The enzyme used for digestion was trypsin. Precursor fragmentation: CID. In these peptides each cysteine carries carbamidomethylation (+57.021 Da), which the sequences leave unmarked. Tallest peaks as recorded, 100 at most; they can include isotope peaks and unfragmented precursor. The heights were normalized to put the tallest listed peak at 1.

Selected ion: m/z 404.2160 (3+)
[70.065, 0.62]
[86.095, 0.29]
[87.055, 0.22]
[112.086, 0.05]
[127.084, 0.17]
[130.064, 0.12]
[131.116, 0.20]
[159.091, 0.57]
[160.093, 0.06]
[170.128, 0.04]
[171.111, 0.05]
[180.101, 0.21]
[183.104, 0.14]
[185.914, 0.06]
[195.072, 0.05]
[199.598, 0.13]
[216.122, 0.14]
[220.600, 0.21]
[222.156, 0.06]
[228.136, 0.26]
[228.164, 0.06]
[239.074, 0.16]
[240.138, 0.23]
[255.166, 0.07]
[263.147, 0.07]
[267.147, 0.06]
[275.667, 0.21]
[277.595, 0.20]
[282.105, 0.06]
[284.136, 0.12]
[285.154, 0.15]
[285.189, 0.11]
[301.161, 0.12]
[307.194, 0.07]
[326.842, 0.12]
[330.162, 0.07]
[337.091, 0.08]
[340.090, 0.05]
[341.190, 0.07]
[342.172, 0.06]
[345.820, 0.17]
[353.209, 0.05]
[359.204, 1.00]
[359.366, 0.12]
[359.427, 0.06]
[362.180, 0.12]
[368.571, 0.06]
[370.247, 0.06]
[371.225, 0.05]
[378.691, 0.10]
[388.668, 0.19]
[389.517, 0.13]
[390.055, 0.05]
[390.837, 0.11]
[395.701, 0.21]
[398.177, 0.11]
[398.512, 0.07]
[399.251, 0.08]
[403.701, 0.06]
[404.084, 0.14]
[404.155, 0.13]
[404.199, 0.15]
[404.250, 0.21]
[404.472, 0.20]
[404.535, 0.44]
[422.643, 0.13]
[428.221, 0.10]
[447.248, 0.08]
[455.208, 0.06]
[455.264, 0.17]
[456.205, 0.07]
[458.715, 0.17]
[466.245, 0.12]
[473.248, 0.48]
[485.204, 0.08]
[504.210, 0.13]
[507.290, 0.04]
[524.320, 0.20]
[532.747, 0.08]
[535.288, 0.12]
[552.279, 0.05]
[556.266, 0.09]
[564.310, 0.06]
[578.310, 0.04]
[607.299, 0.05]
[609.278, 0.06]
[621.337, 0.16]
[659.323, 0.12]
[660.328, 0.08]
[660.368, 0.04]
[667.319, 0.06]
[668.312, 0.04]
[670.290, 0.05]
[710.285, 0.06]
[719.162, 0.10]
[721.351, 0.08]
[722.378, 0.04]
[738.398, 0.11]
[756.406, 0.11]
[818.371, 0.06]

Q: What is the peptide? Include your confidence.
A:
1. IGNLGPWNPSR	99%

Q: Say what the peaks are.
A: 70.065 immonium P, 86.095 immonium L/I, 87.055 immonium N, 112.086 immonium R-NH3, 159.091 immonium W, 160.093 immonium W isotope, 171.111 b2, 267.147 b3-H2O, 285.154 b3, 330.162 y5++, 341.190 y3-H2O, 342.172 y3-NH3, 359.204 y3, 378.691 y6++, 398.177 internal PWN, 455.264 b5, 473.248 y4, 535.288 b6-NH3, 659.323 y5, 660.328 y5 isotope, 721.351 b7-NH3, 738.398 b7

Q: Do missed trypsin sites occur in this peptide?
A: No.

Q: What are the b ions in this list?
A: b2, b3, b5 and b7.

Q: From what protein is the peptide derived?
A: Large ribosomal subunit protein uL3 (rplC, I3R7Q9), residues 237 to 247.